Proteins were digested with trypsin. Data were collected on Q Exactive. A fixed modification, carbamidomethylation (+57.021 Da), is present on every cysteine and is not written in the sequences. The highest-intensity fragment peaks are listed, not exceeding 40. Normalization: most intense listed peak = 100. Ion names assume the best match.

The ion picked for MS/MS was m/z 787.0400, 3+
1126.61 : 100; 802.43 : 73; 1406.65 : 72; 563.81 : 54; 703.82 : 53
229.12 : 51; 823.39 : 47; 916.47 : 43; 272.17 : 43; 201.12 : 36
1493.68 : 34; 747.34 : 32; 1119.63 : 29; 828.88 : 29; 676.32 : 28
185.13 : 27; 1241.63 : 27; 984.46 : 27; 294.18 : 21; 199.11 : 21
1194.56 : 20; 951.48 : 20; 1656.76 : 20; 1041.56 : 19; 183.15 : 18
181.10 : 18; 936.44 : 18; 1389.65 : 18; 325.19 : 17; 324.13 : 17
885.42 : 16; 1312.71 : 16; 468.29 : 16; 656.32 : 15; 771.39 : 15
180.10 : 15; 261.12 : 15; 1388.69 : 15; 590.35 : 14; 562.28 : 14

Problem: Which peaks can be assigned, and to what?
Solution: internal PT-18 at 181.10, internal PT at 199.11, a(2) at 201.12, b(2) at 229.12, internal YP at 261.12, y(4) at 562.28, y(5) at 676.32, y(11)^2 at 703.82, y(12)^2 at 747.34, y(6) at 823.39, y(13)^2 at 828.88, y(14)^2 at 885.42, y(7) at 951.48, y(16)^2 at 984.46, y(9) at 1194.56, y(11) at 1406.65, y(12) at 1493.68, y(13) at 1656.76

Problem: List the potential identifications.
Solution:
  VEYPTLYSPDNEKFNCVQR [99%]
Likely also present: ALFDPINPDKDTVK [z=2] - b(2) at 185.13, y(5) at 590.35, y(7) at 802.43, y(8) at 916.47, y(10) at 1126.61, y(11) at 1241.63